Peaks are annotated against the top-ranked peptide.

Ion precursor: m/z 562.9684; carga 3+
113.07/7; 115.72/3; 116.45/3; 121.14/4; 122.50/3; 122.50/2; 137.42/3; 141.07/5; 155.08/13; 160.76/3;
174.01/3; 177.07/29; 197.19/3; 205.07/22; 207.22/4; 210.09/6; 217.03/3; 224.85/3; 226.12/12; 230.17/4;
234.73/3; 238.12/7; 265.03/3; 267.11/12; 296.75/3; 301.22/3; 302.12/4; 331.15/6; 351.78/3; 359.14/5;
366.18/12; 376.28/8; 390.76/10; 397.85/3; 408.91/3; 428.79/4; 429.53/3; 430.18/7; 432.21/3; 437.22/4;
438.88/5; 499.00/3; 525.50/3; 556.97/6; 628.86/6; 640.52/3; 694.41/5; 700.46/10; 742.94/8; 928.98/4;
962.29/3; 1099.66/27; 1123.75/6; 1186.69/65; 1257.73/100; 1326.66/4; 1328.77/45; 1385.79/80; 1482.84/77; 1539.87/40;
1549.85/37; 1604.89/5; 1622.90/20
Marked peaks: 700.46 y4 | 428.79 y5++ | 1099.66 y8 | 1186.69 y9 | 1257.73 y10 | 1328.77 y11 | 1385.79 y12 | 1482.84 y13 | 1539.87 y14 | 205.07 b2 | 302.12 b3 | 359.14 b4 | 430.18 b5 | 141.07 b2-CH4SO | 238.12 b3-CH4SO | 366.18 b5-CH4SO | 437.22 b6-CH4SO | 177.07 a2 | 331.15 a4 | 556.97 parent-H2O+++ | 155.08 internal GP | 226.12 internal PGA | 230.17 whole tag
Potential peptides: {"M[Oxidation]GPGAASGGERPNLK[TMT6plex]": "90%"}
Modifications: oxidation on M1 and a TMT 6/10/11-plex tag on K15; Calculated mass: 1685.8722 Da; Precursor error: +6.6 ppm; Cleavages seen: 9 of 14; Protein: Ras-related protein Rab-1B (Rab1b, Q9D1G1); Protein positions: 173-187; Protein's organism: Mus musculus

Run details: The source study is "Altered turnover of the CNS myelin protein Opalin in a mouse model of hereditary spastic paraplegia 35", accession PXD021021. Sample origin: Mus musculus. The sample: material: brain myelin; mixed conditions: wild type and FA2H knockout at 6, 13 and 17 months. Enzyme: trypsin. Acquisition was done on LTQ Orbitrap Velos. The software merged each recognised isotope cluster into one peak at charge 1.